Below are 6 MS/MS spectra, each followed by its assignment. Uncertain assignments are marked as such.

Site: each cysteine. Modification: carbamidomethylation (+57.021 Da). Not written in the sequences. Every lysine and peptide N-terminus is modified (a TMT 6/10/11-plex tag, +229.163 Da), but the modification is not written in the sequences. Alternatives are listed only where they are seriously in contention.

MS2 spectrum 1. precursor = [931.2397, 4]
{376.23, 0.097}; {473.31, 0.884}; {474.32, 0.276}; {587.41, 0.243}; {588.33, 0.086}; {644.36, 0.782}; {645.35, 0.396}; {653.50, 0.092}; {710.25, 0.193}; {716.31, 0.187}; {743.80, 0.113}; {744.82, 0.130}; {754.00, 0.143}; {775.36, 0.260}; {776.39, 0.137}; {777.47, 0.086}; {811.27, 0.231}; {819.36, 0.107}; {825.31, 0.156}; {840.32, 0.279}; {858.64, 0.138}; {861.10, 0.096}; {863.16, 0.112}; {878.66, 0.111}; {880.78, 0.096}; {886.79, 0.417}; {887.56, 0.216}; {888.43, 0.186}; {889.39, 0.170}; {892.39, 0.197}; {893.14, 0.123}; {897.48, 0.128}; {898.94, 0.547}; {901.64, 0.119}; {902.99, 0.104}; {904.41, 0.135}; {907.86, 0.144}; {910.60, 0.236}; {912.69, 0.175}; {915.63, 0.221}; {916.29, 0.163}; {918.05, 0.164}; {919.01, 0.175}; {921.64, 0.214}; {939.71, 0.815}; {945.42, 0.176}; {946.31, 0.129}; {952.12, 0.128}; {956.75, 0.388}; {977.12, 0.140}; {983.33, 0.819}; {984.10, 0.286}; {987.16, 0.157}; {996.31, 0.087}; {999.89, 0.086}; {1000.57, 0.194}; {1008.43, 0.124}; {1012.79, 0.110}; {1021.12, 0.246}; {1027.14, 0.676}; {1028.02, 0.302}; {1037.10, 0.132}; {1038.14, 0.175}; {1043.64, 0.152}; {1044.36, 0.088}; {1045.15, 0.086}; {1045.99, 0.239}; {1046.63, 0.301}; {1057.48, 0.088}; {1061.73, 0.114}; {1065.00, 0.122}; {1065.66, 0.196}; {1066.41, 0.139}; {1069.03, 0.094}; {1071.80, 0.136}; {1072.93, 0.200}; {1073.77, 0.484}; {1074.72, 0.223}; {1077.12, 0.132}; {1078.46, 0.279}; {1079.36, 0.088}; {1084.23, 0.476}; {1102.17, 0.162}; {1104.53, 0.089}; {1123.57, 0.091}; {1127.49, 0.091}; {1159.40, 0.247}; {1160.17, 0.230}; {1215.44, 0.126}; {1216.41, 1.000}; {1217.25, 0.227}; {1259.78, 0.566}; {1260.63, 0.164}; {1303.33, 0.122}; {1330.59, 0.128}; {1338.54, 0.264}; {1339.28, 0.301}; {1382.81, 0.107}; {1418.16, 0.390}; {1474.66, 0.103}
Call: LLVVYPWTQ[Deamidated]RYFDSFGDLSSASAIMGNPK (confidence 0.60) / LLVVYPWTQR[Deamidated]YFDSFGDLSSASAIMGNPK (confidence 0.10) / anything else (confidence 0.30)
Peak labels (first sequence): 376.23 y1; 473.31 y2; 587.41 y3; 644.36 y4; 775.36 y5; 1046.63 y8; 1037.10 y18^2; 898.94 b12^2; 956.75 b13^2; 1073.77 b15^2; 1102.17 b16^2; 1216.41 b18^2; 1259.78 b19^2; 1418.16 b23^2; 474.32 y2 isotope; 588.33 y3 isotope; 645.35 y4 isotope; 776.39 y5 isotope

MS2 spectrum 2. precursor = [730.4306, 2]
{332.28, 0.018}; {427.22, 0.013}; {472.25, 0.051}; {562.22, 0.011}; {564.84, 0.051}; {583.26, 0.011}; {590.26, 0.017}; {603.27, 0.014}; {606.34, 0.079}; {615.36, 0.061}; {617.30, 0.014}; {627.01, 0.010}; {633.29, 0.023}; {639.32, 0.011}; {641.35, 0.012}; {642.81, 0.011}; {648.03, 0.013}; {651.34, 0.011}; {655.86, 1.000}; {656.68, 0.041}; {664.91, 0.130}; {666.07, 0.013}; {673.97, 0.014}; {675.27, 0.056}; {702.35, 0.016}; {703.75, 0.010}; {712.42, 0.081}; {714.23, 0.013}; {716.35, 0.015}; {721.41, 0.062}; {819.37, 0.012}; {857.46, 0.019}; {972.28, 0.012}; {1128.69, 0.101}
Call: LSQSVIDGVTVL (confidence 0.90)
Modified residues: only the fixed ones; Theoretical neutral mass: 1458.8496 Da; Intensity explained: 9%; From protein: Phosphoacetylglucosamine mutase (Pgm3, A6I1U8); Taxon: Rattus norvegicus; Residues whose order the peaks leave open: L1-I6, D7-V9, T10-L12
Peak labels: 857.46 b6; 1128.69 b9; 721.41 precursor-18^2

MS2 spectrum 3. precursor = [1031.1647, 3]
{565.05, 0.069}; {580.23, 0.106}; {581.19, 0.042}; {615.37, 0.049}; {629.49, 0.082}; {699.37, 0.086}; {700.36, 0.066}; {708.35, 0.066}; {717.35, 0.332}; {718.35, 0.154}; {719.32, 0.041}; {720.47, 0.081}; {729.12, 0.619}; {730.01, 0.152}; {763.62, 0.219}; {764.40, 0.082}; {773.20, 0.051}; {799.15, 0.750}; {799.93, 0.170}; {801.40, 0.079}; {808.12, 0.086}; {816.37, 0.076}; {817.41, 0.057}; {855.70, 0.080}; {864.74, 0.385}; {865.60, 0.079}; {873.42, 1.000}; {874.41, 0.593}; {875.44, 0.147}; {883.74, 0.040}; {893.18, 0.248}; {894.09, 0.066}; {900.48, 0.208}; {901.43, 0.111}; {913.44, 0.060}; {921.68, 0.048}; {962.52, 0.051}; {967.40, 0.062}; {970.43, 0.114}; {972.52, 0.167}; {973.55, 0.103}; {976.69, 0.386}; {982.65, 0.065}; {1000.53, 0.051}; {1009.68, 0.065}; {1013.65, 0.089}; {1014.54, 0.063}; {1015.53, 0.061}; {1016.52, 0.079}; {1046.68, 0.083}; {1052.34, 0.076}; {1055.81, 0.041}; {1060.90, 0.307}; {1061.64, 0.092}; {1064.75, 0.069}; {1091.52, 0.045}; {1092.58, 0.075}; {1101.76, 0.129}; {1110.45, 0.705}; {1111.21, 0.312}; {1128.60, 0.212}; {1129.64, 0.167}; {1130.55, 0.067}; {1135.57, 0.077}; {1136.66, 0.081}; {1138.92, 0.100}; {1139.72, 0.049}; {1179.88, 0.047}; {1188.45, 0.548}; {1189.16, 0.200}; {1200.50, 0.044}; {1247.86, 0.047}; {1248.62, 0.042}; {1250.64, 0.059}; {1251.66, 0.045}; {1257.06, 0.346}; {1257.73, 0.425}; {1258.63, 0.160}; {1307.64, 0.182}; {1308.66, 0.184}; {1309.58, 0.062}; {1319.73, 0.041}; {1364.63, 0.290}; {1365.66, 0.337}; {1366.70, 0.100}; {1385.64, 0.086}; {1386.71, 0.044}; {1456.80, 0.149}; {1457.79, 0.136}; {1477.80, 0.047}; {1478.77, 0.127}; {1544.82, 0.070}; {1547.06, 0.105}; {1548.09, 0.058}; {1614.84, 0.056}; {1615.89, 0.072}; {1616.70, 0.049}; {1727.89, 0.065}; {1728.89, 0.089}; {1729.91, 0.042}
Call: ANEAGEVDLEQASALGGDYVGVHPM[Oxidation]GLF (confidence 0.98)
Modified residues: oxidation on M25; Theoretical neutral mass: 3090.4807 Da; Intensity explained: 65%; Residues whose order the peaks leave open: A1-A4, G5-E6, D8-L9, S13-A14, P24-F28
Peak labels: 580.23 y5; 717.35 y6; 816.37 y7; 873.42 y8; 972.52 y9; 1135.57 y10; 1250.64 y11; 1307.64 y12; 1364.63 y13; 1477.80 y14; 982.65 y19^2; 615.37 b4; 801.40 b6; 900.48 b7; 1128.60 b9; 1257.73 b10; 629.49 b10^2; 1385.64 b11; 1456.80 b12; 729.12 b12^2; 1614.84 b14; 808.12 b14^2; 1727.89 b15; 864.74 b15^2; 893.18 b16^2; 1060.90 b19^2; 1110.45 b20^2; 1138.92 b21^2; 1188.45 b22^2; 1257.06 b23^2; 699.37 y6-18; 799.15 b14-18^2; 581.19 y5 isotope; 718.35 y6 isotope; 874.41 y8 isotope; 901.43 b7 isotope; 973.55 y9 isotope; 1129.64 b9 isotope; 1251.66 y11 isotope; 1258.63 b10 isotope; 1308.66 y12 isotope; 1386.71 b11 isotope; 1457.79 b12 isotope

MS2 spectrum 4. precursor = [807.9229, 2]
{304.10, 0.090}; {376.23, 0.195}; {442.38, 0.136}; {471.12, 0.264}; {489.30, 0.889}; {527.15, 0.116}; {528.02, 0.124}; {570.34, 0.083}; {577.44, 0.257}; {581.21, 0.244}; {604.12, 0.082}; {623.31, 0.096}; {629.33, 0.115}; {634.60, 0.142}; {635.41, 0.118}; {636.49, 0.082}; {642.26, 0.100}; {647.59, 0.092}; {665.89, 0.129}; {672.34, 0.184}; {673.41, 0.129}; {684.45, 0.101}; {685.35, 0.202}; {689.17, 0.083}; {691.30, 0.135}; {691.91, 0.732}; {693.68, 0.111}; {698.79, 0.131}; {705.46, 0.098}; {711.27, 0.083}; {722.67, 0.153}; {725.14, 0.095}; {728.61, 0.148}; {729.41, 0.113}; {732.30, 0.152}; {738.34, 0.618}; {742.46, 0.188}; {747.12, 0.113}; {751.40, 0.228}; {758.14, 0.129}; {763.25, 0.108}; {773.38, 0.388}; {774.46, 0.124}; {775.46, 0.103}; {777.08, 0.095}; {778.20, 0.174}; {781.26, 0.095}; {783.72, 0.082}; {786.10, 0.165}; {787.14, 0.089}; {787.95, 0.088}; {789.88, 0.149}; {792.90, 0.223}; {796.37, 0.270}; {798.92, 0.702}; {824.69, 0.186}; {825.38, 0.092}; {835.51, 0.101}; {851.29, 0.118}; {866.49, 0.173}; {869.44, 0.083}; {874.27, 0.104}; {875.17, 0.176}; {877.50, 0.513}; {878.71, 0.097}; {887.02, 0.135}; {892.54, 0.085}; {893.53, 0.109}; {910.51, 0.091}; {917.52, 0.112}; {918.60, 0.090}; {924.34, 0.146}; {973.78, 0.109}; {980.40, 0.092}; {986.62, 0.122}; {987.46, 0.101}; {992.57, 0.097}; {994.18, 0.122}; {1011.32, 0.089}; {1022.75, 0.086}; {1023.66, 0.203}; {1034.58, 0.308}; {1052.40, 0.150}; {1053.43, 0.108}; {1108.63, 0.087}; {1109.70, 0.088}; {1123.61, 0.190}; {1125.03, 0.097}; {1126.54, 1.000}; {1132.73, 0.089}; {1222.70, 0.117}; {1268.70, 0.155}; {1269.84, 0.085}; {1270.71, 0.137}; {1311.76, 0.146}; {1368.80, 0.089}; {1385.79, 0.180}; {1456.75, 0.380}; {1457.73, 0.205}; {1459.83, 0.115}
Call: DFMDSVSDLK (confidence 0.99)
Modified residues: only the fixed ones; Theoretical neutral mass: 1613.8377 Da; Intensity explained: 28%; From protein: Serine/threonine-protein phosphatase 2A 56 kDa regulatory subunit (Ppp2r5a, D3ZDI7); Taxon: Rattus norvegicus; Residues whose order the peaks leave open: S7-D8
Peak labels: 376.23 y1; 489.30 y2; 691.30 y4; 877.50 y6; 992.57 y7; 1123.61 y8; 1270.71 y9; 623.31 b3; 738.34 b4; 825.38 b5; 924.34 b6; 1126.54 b8; 798.92 precursor-18^2

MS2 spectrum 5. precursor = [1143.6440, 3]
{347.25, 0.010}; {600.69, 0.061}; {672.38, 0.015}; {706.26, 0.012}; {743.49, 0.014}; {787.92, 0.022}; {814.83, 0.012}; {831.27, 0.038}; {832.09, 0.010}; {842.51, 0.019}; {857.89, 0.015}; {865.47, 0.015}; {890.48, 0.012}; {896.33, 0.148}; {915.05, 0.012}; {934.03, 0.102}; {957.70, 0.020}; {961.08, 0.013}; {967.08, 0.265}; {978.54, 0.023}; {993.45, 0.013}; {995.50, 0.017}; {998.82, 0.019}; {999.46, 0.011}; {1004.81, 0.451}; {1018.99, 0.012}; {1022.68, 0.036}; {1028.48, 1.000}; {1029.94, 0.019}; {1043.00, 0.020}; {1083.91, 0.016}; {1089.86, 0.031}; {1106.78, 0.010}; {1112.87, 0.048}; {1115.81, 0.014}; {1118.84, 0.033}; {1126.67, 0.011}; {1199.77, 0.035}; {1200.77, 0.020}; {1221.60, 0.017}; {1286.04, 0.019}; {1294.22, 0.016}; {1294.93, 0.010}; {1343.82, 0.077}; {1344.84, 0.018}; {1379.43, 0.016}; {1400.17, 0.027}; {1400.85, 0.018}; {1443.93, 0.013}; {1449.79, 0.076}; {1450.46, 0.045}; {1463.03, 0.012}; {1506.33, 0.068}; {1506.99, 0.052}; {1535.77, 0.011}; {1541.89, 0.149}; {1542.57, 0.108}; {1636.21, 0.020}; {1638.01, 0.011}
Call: ELAEAVKPN[Deamidated]YSPNIVKEDLVLAPSSG (confidence 0.85) / ELAEAVKPNYSPN[Deamidated]IVKEDLVLAPSSG (confidence 0.10)
Modified residues: deamidation on N9; Theoretical neutral mass: 3427.9059 Da; Intensity explained: 72%; From protein: Beta-ureidopropionase (Upb1, Q03248); Taxon: Rattus norvegicus; Residues whose order the peaks leave open: E1-K7, P8-Y10, S11-L19, P23-S24
Peak labels (first sequence): 1199.77 b7; 600.69 b7^2; 787.92 b10^2; 1400.17 b19^2; 934.03 b19^3; 1449.79 b20^2; 967.08 b20^3; 1506.33 b21^2; 1004.81 b21^3; 1541.89 b22^2; 1028.48 b22^3; 1089.86 b24^3; 1118.84 b25^3; 896.33 y21^3 or b18^3; 1200.77 b7 isotope

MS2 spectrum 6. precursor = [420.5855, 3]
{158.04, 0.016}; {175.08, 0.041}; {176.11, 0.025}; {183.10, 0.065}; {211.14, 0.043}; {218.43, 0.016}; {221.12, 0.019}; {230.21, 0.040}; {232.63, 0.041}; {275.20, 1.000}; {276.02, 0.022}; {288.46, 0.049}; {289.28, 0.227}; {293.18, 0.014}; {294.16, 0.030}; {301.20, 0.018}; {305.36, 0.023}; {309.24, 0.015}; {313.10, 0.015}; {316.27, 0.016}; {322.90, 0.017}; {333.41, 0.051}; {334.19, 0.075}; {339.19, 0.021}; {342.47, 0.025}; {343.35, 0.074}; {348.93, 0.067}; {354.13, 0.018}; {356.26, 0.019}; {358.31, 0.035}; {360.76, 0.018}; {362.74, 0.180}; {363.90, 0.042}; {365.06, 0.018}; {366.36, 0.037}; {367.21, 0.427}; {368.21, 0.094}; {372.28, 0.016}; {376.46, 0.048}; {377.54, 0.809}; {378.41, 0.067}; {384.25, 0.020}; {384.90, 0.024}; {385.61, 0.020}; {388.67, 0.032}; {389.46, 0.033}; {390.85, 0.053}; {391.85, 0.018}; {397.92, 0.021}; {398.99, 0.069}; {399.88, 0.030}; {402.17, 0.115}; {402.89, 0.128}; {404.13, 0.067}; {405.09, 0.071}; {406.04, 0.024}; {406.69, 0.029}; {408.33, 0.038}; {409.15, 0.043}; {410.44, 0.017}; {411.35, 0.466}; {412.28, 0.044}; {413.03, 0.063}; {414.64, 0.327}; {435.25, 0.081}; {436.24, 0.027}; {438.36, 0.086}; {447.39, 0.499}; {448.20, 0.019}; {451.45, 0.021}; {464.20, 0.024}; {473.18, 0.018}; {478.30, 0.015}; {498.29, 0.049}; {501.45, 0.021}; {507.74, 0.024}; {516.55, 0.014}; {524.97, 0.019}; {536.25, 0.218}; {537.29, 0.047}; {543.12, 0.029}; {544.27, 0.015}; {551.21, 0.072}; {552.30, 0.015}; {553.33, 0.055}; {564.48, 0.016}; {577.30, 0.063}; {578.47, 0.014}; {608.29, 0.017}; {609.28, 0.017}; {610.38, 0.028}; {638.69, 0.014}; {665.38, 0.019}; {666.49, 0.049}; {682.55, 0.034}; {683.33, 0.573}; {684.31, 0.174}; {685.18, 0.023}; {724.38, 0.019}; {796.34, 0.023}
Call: HPLFTFLR (confidence 0.99)
Modified residues: only the fixed ones; Theoretical neutral mass: 1258.7389 Da; Intensity explained: 38%; From protein: Glutathione peroxidase 1 (Gpx1, P04041); Taxon: Rattus norvegicus; Residues whose order the peaks leave open: F6-L7
Peak labels: 175.08 y1; 435.25 y3; 536.25 y4; 683.33 y5; 447.39 y7^2; 367.21 b1; 464.20 b2; 577.30 b3; 289.28 b3^2; 362.74 b4^2; 438.36 y7-18^2; 339.19 a1; 414.64 precursor-18^3; 368.21 b1 isotope; 537.29 y4 isotope; 578.47 b3 isotope; 684.31 y5 isotope

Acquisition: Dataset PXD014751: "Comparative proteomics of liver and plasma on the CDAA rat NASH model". The biological source of the sample is Rattus norvegicus. Experimental condition: strain: Han Wistar (RjHan:WI); time: 12 weeks on diet; diet: CDAA and CSAA animals mixed in one TMT plex. The proteins underwent trypsin digestion. Which instrument and fragmentation? Orbitrap Fusion Lumos and CID. MS2 resolution: low (0.5 m/z tolerance).